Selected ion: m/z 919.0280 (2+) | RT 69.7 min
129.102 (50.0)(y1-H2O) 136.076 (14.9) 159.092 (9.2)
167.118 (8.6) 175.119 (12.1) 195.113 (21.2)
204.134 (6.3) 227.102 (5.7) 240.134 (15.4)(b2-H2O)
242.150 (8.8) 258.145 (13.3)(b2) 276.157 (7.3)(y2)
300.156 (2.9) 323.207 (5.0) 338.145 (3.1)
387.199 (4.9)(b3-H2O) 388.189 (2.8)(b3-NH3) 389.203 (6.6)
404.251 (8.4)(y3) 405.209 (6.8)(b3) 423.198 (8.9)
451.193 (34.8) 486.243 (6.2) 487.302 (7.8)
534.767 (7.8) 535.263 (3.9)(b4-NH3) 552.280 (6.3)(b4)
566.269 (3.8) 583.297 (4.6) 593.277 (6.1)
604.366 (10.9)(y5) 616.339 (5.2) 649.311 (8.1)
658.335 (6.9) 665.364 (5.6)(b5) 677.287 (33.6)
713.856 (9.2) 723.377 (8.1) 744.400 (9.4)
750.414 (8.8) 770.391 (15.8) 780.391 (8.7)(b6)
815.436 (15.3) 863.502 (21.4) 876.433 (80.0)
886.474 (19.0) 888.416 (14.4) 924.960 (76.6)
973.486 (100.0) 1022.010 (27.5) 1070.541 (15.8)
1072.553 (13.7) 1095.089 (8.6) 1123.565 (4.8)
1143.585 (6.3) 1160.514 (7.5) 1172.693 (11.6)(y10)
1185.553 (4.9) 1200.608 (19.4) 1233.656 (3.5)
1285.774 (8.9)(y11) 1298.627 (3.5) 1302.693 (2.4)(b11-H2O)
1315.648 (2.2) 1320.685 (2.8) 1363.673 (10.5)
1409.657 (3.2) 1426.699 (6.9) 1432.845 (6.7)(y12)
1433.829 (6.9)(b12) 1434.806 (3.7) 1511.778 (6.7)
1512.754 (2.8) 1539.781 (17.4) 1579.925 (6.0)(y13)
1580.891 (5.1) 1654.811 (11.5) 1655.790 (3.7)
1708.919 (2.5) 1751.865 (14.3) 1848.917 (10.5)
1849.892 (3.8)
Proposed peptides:
#1 KEFFLDVQILSLKEK (confidence 0.90)
Mods: none
Formula: C87H141N19O24
Explained intensity: 18%
Bonds covered: 8 of 14
Neutral mass: 1836.041 Da
Residues the ladder does not order: K1-E2, V7-L10, S11-L12, E14-K15

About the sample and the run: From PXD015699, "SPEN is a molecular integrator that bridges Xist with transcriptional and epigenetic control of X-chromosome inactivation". The origin of the sample is Mus musculus. Sample details: material: nuclear extract; extract: GFP-trap immunoprecipitate. Proteins were subjected to digestion with trypsin. Which instrument and fragmentation? Q Exactive HF-X and HCD.